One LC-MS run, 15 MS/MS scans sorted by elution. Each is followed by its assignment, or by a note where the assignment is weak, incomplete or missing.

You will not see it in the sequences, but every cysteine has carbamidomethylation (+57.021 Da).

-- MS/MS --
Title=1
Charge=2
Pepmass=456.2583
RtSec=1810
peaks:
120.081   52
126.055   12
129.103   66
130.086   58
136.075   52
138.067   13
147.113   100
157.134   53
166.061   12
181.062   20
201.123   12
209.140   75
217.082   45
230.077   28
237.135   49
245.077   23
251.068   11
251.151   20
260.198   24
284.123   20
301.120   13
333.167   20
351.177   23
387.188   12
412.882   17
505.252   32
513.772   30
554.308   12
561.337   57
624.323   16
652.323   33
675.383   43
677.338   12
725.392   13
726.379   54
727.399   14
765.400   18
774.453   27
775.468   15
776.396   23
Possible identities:
#1 HVNPGFLK (0.99)
Assignments:
m/z 147.11: y1
m/z 260.20: y2
m/z 561.34: y5
m/z 675.38: y6
m/z 774.45: y7
m/z 237.14: b2
m/z 351.18: b3
m/z 505.25: b5
m/z 652.32: b6
m/z 765.40: b7
m/z 129.10: y1-H2O
m/z 130.09: y1-NH3
m/z 333.17: b3-H2O
m/z 209.14: a2
m/z 624.32: a6
m/z 120.08: immonium F

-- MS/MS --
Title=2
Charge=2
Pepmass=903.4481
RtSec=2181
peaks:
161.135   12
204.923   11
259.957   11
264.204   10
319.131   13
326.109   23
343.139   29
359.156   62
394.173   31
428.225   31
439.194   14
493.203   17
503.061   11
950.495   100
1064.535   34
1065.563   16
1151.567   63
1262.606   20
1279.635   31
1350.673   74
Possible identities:
#1 GNNGIAQSNPTGGSQYLK (0.90)
Assignments:
m/z 950.50: y9
m/z 1064.54: y10
m/z 1151.57: y11
m/z 1279.64: y12
m/z 1350.67: y13
m/z 343.14: b4
m/z 1262.61: y12-NH3
m/z 326.11: b4-NH3
m/z 439.19: b5-NH3

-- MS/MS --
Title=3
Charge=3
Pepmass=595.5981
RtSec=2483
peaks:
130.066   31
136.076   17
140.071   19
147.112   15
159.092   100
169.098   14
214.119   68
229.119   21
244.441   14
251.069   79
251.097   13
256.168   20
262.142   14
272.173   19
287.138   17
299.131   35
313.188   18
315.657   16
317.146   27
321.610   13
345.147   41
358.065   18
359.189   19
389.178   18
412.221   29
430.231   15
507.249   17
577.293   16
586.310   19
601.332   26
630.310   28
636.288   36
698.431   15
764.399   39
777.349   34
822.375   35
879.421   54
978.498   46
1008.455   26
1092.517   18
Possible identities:
#1 HHGLAGGM[Oxidation]WWETSGDK (0.90)
Assignments:
m/z 147.11: y1
m/z 262.14: y2
m/z 507.25: y5
m/z 636.29: y6
m/z 822.38: y7
m/z 1008.46: y8
m/z 630.31: b7
m/z 315.66: b7(2+)
m/z 777.35: b8
m/z 389.18: b8(2+)
m/z 214.12: b4-H2O(2+)
m/z 159.09: immonium W
Likely co-fragmented peptide: VNVDYTEVPR, 2+, precursor 596.30. Ions: y2 272.17, b3 313.19, y5 601.33, y6 764.40, y7 879.42, y8 978.50

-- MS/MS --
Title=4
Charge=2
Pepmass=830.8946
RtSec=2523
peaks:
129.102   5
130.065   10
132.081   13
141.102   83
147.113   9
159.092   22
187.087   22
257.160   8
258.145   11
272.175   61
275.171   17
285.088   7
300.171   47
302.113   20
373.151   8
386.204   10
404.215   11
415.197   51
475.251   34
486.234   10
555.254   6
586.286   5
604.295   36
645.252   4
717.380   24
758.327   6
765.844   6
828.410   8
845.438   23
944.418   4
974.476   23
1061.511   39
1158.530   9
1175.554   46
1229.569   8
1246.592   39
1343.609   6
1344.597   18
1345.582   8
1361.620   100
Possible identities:
#1 LWDANSEQIEAEQK (0.99)
Assignments:
m/z 147.11: y1
m/z 275.17: y2
m/z 404.22: y3
m/z 475.25: y4
m/z 604.30: y5
m/z 717.38: y6
m/z 845.44: y7
m/z 974.48: y8
m/z 1061.51: y9
m/z 1175.55: y10
m/z 1246.59: y11
m/z 1361.62: y12
m/z 300.17: b2
m/z 415.20: b3
m/z 486.23: b4
m/z 944.42: b8
m/z 129.10: y1-H2O
m/z 257.16: y2-H2O
m/z 258.15: y2-NH3
m/z 386.20: y3-H2O
m/z 586.29: y5-H2O
m/z 828.41: y7-NH3
m/z 1158.53: y10-NH3
m/z 1229.57: y11-NH3
m/z 1343.61: y12-H2O
m/z 1344.60: y12-NH3
m/z 765.84: y13-NH3(2+)
m/z 272.18: a2
m/z 302.11: WD internal
m/z 373.15: WDA internal
m/z 159.09: immonium W

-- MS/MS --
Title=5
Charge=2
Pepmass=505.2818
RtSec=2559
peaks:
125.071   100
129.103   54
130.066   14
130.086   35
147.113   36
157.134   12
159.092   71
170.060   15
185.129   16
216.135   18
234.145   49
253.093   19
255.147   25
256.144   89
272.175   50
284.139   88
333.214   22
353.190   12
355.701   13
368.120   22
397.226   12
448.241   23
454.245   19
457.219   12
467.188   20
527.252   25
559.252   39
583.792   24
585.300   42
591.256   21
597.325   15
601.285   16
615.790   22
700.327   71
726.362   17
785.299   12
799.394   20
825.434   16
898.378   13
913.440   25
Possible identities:
#1 LAVEWVHR (0.90)
Assignments:
m/z 597.33: y4
m/z 726.36: y5
m/z 825.43: y6
m/z 185.13: b2
m/z 157.13: a2
m/z 159.09: immonium W

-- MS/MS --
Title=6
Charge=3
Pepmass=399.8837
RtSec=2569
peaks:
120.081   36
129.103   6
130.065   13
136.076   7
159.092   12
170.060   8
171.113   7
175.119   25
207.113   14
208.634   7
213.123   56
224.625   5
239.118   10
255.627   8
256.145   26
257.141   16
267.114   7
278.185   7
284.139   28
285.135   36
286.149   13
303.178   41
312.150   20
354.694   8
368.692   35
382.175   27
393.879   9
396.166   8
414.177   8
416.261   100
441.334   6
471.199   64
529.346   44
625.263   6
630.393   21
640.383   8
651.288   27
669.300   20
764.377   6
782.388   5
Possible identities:
#1 HFEGPTLLQR (0.99)
Assignments:
m/z 175.12: y1
m/z 303.18: y2
m/z 416.26: y3
m/z 208.63: y3(2+)
m/z 529.35: y4
m/z 630.39: y5
m/z 285.14: b2
m/z 414.18: b3
m/z 471.20: b4
m/z 669.30: b6
m/z 782.39: b7
m/z 286.15: y2-NH3
m/z 396.17: b3-H2O
m/z 651.29: b6-H2O
m/z 764.38: b7-H2O
m/z 257.14: a2
m/z 393.88: precursor-H2O(3+)
m/z 120.08: immonium F

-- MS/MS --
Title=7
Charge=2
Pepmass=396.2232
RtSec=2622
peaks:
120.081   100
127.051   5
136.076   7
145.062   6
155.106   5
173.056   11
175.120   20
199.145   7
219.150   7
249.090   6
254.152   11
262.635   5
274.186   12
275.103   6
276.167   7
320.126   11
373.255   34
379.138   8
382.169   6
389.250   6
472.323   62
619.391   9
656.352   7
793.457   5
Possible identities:
#1 DGFVVVR (0.99)
Assignments:
m/z 175.12: y1
m/z 274.19: y2
m/z 373.26: y3
m/z 472.32: y4
m/z 619.39: y5
m/z 173.06: b2
m/z 320.13: b3
m/z 145.06: a2
m/z 199.15: VV internal
m/z 120.08: immonium F

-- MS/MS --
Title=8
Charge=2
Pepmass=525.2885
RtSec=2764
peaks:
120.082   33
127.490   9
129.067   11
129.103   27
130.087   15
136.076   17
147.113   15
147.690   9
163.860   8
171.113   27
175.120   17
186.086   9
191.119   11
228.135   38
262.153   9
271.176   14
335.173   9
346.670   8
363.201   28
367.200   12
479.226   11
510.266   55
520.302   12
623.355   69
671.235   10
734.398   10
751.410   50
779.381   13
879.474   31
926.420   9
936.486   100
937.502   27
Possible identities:
#1 LGGAQLFTSR (0.99)
Assignments:
m/z 175.12: y1
m/z 262.15: y2
m/z 363.20: y3
m/z 510.27: y4
m/z 623.36: y5
m/z 751.41: y6
m/z 879.47: y8
m/z 936.49: y9
m/z 171.11: b2
m/z 228.14: b3
m/z 367.20: y6-H2O(2+)
m/z 129.07: GA internal
m/z 186.09: GGA internal
m/z 120.08: immonium F

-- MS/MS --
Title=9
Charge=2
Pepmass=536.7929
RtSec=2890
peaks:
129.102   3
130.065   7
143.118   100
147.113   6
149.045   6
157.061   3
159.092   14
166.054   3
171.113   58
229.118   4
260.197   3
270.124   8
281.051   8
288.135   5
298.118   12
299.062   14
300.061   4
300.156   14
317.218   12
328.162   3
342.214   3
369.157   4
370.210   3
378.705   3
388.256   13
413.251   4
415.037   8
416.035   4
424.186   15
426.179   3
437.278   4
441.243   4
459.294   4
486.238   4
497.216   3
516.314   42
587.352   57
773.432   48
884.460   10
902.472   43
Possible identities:
#1 AVEWAGAAGLK (0.99)
Assignments:
m/z 147.11: y1
m/z 260.20: y2
m/z 317.22: y3
m/z 388.26: y4
m/z 459.29: y5
m/z 516.31: y6
m/z 587.35: y7
m/z 773.43: y8
m/z 902.47: y9
m/z 171.11: b2
m/z 300.16: b3
m/z 486.24: b4
m/z 129.10: y1-H2O
m/z 378.71: y8-NH3(2+)
m/z 884.46: y9-H2O
m/z 143.12: a2
m/z 229.12: VE internal
m/z 159.09: immonium W

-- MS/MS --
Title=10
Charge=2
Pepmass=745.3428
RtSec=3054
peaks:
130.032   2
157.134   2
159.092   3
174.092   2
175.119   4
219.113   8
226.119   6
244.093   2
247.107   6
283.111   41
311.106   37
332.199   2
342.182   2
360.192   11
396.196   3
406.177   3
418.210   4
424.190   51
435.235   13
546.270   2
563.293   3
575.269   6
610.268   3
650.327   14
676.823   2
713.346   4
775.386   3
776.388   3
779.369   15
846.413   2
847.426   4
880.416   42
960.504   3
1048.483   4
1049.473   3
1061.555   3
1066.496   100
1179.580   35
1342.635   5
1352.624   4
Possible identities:
#1 M[Oxidation]YIWTESQPYR (0.99)
Assignments:
m/z 175.12: y1
m/z 435.24: y3
m/z 563.29: y4
m/z 650.33: y5
m/z 779.37: y6
m/z 880.42: y7
m/z 1066.50: y8
m/z 1179.58: y9
m/z 1342.64: y10
m/z 311.11: b2
m/z 424.19: b3
m/z 610.27: b4
m/z 418.21: y3-NH3
m/z 546.27: y4-NH3
m/z 1048.48: y8-H2O
m/z 1049.47: y8-NH3
m/z 247.11: b2-CH4SO
m/z 360.19: b3-CH4SO
m/z 406.18: b3-H2O
m/z 283.11: a2
m/z 396.20: a3
m/z 713.35: precursor-CH4SO(2+)
m/z 226.12: QP internal
m/z 159.09: immonium W

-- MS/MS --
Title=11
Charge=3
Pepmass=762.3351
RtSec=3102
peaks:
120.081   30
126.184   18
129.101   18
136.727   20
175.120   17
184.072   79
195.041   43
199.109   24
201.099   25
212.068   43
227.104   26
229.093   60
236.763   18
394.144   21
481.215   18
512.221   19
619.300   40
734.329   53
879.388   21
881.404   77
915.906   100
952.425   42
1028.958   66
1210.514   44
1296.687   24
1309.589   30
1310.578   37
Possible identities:
#1 NNPEPSEHAVEEAFDGNLCR (0.90)
Assignments:
m/z 175.12: y1
m/z 619.30: y5
m/z 734.33: y6
m/z 881.40: y7
m/z 952.43: y8
m/z 1210.51: y10
m/z 1309.59: y11
m/z 915.91: y16(2+)
m/z 1028.96: y18(2+)
m/z 229.09: b2
m/z 212.07: b2-NH3
m/z 201.10: a2
m/z 199.11: PE-CO internal
m/z 227.10: PE internal
m/z 120.08: immonium F

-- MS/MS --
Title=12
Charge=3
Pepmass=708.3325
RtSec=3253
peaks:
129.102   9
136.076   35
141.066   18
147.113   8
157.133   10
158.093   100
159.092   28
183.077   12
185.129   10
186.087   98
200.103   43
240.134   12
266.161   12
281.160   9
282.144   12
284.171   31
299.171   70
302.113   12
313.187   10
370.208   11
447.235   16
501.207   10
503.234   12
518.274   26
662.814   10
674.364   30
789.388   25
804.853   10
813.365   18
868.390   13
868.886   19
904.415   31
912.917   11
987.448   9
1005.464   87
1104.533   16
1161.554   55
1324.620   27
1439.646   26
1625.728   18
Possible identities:
#1 NAIAQWDYGVTDDGVAYHK (0.99)
Assignments:
m/z 147.11: y1
m/z 284.17: y2
m/z 447.24: y3
m/z 518.27: y4
m/z 674.36: y6
m/z 789.39: y7
m/z 904.42: y8
m/z 1005.46: y9
m/z 503.23: y9(2+)
m/z 1104.53: y10
m/z 1161.55: y11
m/z 1324.62: y12
m/z 662.81: y12(2+)
m/z 1439.65: y13
m/z 1625.73: y14
m/z 813.37: y14(2+)
m/z 912.92: y16(2+)
m/z 186.09: b2
m/z 299.17: b3
m/z 370.21: b4
m/z 129.10: y1-H2O
m/z 266.16: y2-H2O
m/z 987.45: y9-H2O
m/z 804.85: y14-NH3(2+)
m/z 868.39: y15-H2O(2+)
m/z 868.89: y15-NH3(2+)
m/z 281.16: b3-H2O
m/z 282.14: b3-NH3
m/z 158.09: a2
m/z 157.13: AI-CO internal
m/z 185.13: AI internal
m/z 200.10: AQ internal
m/z 302.11: WD internal
m/z 313.19: IAQ internal
m/z 501.21: AQWD internal
m/z 136.08: immonium Y
m/z 159.09: immonium W

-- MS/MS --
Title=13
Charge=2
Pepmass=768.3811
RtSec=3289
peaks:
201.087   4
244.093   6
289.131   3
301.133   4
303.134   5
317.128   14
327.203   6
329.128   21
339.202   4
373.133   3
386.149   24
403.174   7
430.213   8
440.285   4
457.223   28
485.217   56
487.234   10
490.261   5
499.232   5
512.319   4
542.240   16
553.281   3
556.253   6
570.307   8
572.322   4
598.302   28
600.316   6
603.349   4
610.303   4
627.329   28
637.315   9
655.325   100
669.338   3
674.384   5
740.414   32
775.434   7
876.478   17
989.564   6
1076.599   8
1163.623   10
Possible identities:
#1 GDAESSLTTALSNAAK (0.90)
Assignments:
m/z 490.26: y5
m/z 603.35: y6
m/z 674.38: y7
m/z 775.43: y8
m/z 876.48: y9
m/z 989.56: y10
m/z 1076.60: y11
m/z 1163.62: y12
m/z 244.09: b3
m/z 373.13: b4

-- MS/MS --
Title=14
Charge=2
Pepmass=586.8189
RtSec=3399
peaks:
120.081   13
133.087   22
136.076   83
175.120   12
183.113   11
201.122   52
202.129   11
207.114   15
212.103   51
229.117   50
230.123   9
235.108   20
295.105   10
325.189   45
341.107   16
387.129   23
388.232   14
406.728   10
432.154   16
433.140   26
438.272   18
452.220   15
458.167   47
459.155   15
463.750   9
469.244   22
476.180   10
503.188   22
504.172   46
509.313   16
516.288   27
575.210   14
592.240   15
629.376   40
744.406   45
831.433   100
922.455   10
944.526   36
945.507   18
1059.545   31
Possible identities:
#1 LDLSDLQNVR (0.99)
Assignments:
m/z 175.12: y1
m/z 388.23: y3
m/z 516.29: y4
m/z 629.38: y5
m/z 744.41: y6
m/z 831.43: y7
m/z 944.53: y8
m/z 1059.55: y9
m/z 229.12: b2
m/z 463.75: y8-H2O(2+)
m/z 201.12: a2

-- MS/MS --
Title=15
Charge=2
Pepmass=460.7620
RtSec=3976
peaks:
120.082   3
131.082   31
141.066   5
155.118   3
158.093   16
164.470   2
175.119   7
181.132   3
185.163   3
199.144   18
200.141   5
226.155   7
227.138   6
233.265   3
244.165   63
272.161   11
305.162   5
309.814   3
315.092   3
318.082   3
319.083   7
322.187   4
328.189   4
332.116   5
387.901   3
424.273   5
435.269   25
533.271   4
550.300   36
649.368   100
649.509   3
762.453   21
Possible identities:
#1 TGITYIPR (0.70)
#2 VASLDIFR (0.05)
Different peptides fit this precursor.
Assignments (best match):
m/z 175.12: y1
m/z 762.45: y6
m/z 272.16: b3
m/z 649.37: b6
m/z 158.09: y1-NH3
m/z 141.07: b2-H2O
m/z 131.08: a2
m/z 244.17: a3

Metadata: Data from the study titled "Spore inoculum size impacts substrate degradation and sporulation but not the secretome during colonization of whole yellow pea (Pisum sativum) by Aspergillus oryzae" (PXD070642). Organisms in this study: Lathyrus oleraceus and Aspergillus oryzae RIB40. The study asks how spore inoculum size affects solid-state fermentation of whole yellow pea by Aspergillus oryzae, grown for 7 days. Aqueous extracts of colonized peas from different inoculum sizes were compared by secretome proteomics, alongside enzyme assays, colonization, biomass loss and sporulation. The sample: material: aqueous extract of colonized pea; time: 7 days; medium: whole yellow pea (solid-state fermentation). The digesting enzyme was trypsin. MS/MS acquired on Orbitrap Exploris 480.